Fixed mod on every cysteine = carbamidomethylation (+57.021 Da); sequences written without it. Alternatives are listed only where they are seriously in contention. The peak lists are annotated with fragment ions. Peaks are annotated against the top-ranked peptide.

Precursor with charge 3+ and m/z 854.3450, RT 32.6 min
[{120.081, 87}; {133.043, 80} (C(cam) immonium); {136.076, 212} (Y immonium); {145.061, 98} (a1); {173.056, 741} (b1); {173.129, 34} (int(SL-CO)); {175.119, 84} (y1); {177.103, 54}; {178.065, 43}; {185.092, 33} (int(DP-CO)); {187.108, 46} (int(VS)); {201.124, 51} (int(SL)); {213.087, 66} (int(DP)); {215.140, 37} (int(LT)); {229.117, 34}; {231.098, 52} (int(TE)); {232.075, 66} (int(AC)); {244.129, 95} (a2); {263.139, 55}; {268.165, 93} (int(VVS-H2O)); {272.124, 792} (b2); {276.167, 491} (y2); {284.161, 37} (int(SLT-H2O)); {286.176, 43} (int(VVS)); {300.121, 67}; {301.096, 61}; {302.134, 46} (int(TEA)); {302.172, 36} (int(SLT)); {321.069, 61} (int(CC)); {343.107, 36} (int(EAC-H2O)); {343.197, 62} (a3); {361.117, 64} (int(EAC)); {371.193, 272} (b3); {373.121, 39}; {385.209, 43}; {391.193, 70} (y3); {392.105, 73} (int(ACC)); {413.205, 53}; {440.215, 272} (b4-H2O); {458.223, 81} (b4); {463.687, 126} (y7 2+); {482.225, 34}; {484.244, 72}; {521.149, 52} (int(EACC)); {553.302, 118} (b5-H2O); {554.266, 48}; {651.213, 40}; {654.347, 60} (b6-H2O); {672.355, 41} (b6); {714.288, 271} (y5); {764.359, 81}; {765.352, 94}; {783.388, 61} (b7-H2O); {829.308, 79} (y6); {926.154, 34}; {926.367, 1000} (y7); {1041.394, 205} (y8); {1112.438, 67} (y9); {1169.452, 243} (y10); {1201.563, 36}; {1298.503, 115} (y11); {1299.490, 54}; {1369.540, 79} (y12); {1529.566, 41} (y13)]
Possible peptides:
1) (carb)-EVVSLTEACCAEGADPDCYDTR, probable
Chemical formula: C101H157N29O43S3
Error: -0.8 ppm
Protein match: Vitamin D-binding protein (GC, P02774)
Location: 66-87
Stretches of unproven order: L5-T6, E7-C9, C18-Y19

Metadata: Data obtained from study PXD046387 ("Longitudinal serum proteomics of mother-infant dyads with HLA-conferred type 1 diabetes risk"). This sample is of Homo sapiens origin. Conditions of this sample: material: serum; clinical group: HLA-conferred type 1 diabetes risk; time: time of delivery. Digestion was done with trypsin. The fragmentation method was HCD, and the measurements were made on Q Exactive HF.